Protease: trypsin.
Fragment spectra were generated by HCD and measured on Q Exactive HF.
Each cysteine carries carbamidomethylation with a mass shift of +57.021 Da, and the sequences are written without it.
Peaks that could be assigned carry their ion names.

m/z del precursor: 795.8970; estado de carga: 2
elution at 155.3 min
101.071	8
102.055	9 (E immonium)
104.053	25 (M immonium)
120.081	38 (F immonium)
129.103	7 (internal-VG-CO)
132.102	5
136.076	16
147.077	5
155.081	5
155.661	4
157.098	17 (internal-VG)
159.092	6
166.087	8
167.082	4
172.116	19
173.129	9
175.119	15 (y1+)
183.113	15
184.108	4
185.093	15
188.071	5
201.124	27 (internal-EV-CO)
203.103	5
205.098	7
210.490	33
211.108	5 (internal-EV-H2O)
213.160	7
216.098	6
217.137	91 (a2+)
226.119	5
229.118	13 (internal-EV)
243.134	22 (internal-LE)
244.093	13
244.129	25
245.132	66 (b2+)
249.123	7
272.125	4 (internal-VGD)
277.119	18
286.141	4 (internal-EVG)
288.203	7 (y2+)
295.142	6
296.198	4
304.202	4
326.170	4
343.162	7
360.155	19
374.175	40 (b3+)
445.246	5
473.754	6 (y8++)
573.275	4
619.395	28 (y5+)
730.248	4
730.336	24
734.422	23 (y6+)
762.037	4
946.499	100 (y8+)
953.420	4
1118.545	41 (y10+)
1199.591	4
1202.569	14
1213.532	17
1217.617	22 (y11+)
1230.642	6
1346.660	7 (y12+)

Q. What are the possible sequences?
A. {"MLEVGDPDDLAFLR": "almost certain, 99%"}

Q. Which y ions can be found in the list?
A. y1, y2, y5, y6, y8, y10, y11 and y12.

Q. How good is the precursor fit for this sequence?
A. Using the theoretical m/z of 795.8952, one obtains an error of +2.2 ppm.